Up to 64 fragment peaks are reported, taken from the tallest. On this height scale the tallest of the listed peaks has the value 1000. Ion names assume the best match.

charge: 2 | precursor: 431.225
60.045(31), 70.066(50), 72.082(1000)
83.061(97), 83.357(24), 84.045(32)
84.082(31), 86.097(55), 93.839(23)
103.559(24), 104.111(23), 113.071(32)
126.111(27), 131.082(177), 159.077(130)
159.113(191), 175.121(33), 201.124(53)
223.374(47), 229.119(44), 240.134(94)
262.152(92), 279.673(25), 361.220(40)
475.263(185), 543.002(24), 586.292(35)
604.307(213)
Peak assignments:
72.082,imm V
604.307,y5
475.263,y4
131.082,a2
159.077,b2
240.134,b3-H2O
262.152,y2
201.124,int. VE-CO
229.119,int. VE
361.220,y3
586.292,y5-H2O
175.121,y1
84.045,imm E-H2O
60.045,imm S
Putative IDs: {"ASVENVSR": 0.99}
Calculated monoisotopic mass: 860.4352 Da
Share of listed intensity explained: 76%
Source protein: Pyruvate carboxylase (SMACR_05967, A0A8S8ZUM7)
Species: Sordaria macrospora
Residues whose order the peaks leave open: A1-S2

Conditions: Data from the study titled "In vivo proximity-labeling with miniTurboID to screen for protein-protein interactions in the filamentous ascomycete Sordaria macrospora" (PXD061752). The sample was prepared from Sordaria macrospora. Conditions of this sample: material: mycelium, biotin affinity-enriched proteins; medium: Biomalt maize medium. Protein cleavage by trypsin. Spectra from Q Exactive HF. Where isotope peaks gave a fragment's charge, it was converted to its singly charged m/z.